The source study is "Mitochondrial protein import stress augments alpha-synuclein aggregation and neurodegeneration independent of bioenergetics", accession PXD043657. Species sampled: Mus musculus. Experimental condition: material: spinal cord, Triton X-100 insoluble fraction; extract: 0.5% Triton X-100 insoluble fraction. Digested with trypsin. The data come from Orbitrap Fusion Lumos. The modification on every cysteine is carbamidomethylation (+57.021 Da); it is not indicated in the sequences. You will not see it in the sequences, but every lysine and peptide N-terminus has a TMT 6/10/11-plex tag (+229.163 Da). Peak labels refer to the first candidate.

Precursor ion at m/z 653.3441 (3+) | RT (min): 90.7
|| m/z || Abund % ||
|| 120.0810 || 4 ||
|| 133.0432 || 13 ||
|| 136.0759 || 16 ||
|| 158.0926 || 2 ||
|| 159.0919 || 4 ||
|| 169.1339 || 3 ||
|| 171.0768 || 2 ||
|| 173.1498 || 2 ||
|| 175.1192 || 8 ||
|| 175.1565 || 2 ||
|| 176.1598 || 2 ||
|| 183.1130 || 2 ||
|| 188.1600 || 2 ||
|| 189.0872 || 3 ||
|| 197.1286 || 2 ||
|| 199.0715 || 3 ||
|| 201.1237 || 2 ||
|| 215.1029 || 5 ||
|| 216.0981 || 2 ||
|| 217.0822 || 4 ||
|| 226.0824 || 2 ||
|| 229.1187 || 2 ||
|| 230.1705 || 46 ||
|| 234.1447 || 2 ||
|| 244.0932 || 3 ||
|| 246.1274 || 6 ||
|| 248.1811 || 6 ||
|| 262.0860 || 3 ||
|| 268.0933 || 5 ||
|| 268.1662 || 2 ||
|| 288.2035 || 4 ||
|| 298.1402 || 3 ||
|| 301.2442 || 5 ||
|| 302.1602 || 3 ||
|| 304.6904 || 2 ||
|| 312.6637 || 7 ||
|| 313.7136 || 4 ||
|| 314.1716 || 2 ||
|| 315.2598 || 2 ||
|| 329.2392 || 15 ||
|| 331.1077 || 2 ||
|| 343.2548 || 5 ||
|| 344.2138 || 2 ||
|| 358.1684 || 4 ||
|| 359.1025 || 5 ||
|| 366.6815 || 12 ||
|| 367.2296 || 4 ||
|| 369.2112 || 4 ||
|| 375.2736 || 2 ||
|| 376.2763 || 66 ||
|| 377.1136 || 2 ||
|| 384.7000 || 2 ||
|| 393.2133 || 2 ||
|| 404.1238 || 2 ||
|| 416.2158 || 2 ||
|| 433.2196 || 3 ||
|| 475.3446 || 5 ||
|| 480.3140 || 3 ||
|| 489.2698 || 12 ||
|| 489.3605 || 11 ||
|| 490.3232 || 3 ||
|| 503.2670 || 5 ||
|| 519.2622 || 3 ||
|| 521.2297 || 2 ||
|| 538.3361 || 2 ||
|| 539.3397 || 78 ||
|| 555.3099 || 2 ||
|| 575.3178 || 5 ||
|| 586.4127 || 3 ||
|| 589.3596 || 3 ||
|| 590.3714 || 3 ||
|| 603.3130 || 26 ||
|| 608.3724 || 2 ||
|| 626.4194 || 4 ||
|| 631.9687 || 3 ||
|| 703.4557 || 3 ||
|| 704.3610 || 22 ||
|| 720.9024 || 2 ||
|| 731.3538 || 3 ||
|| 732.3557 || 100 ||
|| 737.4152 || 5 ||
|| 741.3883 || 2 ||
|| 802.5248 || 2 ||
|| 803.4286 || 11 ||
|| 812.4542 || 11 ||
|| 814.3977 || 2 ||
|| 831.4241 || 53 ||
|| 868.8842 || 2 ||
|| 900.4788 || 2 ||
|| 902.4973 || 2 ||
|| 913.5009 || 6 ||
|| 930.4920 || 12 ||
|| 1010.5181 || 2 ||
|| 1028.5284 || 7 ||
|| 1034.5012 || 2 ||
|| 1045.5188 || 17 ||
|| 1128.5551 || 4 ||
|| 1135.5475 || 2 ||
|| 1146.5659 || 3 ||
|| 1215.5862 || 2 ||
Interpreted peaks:
| m/z | ion |
|---|---|
| 133.0432 | immonium C(cam) |
| 136.0759 | immonium Y |
| 189.0872 | int DT-CO |
| 199.0715 | int DT-H2O |
| 201.1237 | int EV-CO |
| 215.1029 | int VD |
| 216.0981 | int NE-CO |
| 217.0822 | int DT |
| 226.0824 | int NE-H2O |
| 229.1187 | int EV |
| 230.1705 | whole tag |
| 244.0932 | int NE |
| 262.0860 | int TC |
| 301.2442 | a1 |
| 314.1716 | int VVD |
| 329.2392 | b1 |
| 359.1025 | int DTC-H2O |
| 376.2763 | y1 |
| 377.1136 | int DTC |
| 404.1238 | int CNE |
| 489.2698 | b2 |
| 539.3397 | y2 |
| 575.3178 | a3 |
| 603.3130 | b3 |
| 704.3610 | a4 |
| 732.3557 | b4 |
| 803.4286 | a5 |
| 812.4542 | y4 |
| 814.3977 | b5-NH3 |
| 831.4241 | b5 |
| 902.4973 | a6 |
| 913.5009 | y5 |
| 930.4920 | b6 |
| 1010.5181 | y6-H2O |
| 1028.5284 | y6 |
| 1045.5188 | b7 |
| 1128.5551 | b8-H2O |
| 1146.5659 | b8 |
Proposed sequence: VCNEVVDTCLYK 0.99
Mods: only the fixed ones | Calculated monoisotopic mass: 1957.0055 Da | Precursor error: +2.6 ppm | Matched intensity: 74% | Bond coverage: 10 of 11 | From protein: Protein phosphatase 1A (Ppm1a, P49443) | Taxon: Mus musculus